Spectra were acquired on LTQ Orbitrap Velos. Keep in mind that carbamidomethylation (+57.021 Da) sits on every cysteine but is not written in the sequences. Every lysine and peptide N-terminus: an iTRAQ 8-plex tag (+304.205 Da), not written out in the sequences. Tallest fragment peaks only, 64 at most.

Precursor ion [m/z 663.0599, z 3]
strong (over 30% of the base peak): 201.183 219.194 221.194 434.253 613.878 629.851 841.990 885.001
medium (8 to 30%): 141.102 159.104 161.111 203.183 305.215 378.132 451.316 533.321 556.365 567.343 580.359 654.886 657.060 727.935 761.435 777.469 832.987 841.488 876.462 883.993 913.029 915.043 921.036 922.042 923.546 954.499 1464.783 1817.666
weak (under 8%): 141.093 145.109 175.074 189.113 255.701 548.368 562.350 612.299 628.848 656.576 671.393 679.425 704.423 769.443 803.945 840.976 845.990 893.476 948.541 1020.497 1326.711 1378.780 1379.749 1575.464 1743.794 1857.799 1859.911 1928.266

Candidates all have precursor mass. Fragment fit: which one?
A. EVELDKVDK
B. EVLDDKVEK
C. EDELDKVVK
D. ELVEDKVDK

It is B, EVLDDKVEK. How many b and y ions does each candidate match? 5 for A, 14 for B, 3 for C and 4 for D.

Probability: 99%
Assigned peaks:
cleaved tag	305.215
b1	434.253
y1	451.316
b2	533.321
y4^2	556.365
y2-H2O	562.350
y2	580.359
y5^2	613.878
b6^2	654.886
p-H2O^3	657.060
y6^2	671.393
y3	679.425
b7^2	704.423
y7^2	727.935
b4	761.435
y8^2	777.469
b5	876.462